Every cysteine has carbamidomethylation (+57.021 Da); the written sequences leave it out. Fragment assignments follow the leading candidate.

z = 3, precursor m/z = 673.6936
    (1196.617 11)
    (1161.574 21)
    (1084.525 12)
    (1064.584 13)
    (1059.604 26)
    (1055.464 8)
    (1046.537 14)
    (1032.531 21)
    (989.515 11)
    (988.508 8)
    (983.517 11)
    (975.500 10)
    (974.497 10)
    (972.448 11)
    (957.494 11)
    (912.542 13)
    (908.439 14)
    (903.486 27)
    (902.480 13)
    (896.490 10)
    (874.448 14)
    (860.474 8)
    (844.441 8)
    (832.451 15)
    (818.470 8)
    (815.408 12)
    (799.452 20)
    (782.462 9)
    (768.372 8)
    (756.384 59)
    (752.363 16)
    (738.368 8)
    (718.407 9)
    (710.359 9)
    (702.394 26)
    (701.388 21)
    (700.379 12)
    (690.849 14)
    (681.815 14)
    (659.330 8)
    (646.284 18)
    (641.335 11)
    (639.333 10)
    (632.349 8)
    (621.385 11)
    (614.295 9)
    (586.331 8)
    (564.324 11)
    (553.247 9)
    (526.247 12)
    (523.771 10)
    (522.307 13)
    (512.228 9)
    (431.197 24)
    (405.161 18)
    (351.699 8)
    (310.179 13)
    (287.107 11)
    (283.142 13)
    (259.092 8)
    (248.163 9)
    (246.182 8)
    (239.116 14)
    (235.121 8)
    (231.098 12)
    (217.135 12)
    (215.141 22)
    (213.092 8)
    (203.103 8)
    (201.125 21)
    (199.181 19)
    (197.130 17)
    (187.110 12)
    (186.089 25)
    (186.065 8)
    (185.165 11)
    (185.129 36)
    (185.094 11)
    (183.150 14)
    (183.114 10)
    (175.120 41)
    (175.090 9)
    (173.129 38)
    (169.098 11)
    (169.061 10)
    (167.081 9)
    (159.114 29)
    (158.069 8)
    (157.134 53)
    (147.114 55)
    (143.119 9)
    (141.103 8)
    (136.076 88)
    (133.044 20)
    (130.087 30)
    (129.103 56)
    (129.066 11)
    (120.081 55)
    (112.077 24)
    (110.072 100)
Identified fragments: Imm-H 110.07; Imm-Y 136.08; y1 175.12; b2 239.12; b5 522.31; b12 2+ 632.35; y5 659.33; y12-H2O 2+ 690.85; y6-H2O 738.37; y6 756.38; b16-H2O 2+ 832.45; y8 983.52; y11 1196.62
Assignment: HTIAVVW[+15.9949]GGVNIPHSPYR
Est. probability: 0.40
Other candidates: none
Observed mass: 2018.059 Da

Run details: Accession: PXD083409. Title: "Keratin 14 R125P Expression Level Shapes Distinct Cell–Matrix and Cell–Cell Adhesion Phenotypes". Sample species: Homo sapiens. Sample details: material: integrin adhesion complexes from keratinocytes; time: 72 h culture; extract: DTBP-crosslinked integrin adhesion complex isolation, in-gel trypsin digestion. The digesting enzyme was trypsin. Instrument = Q Exactive HF.